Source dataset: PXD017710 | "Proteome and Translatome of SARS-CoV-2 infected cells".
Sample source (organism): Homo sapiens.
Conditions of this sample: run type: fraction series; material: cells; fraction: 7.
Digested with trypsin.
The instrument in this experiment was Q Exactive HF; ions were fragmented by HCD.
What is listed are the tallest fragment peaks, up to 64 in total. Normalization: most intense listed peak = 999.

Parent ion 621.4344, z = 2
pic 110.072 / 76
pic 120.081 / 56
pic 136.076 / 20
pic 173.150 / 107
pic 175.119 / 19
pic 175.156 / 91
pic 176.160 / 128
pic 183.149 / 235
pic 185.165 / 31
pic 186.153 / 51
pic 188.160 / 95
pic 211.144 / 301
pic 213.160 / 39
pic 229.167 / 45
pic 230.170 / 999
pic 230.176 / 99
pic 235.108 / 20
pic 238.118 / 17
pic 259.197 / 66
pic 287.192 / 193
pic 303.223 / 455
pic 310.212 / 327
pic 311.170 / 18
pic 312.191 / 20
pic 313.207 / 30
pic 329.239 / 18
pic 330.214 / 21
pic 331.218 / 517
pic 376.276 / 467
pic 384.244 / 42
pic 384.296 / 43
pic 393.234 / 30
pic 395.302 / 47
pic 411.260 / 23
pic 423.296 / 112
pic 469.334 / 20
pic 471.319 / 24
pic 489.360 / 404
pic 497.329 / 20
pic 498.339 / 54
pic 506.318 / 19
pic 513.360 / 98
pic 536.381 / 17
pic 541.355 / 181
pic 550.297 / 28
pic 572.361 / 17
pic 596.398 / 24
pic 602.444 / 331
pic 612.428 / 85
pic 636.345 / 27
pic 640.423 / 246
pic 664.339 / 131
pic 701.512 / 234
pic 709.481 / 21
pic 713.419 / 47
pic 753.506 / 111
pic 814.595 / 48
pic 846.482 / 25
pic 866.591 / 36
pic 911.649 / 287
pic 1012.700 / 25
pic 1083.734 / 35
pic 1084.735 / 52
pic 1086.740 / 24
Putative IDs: {"(+229.16)-TPIVIIK(+229.16)": "99%"}
Modifications: a TMT 6/10/11-plex tag on the N-terminus and a TMT 6/10/11-plex tag on K7
Elemental formula: C54[13C]8H110N10[15N]2O13
Bond coverage: 6 of 6
Protein: Scinderin (SCIN, Q9Y6U3)
Measured neutral mass: 1240.854 Da
Residues the ladder does not order: none
Labelled peaks:
183.149	PI-CO internal
185.165	IV-CO internal
211.144	PI internal
213.160	IV internal
230.170	whole tag
303.223	a1
310.212	PIV internal
331.218	b1
376.276	y1
423.296	PIVI internal
489.360	y2
513.360	a3
536.381	PIVII internal
541.355	b3
602.444	y3
612.428	parent-H2O++
640.423	b4
701.512	y4
753.506	b5
814.595	y5
866.591	b6
911.649	y6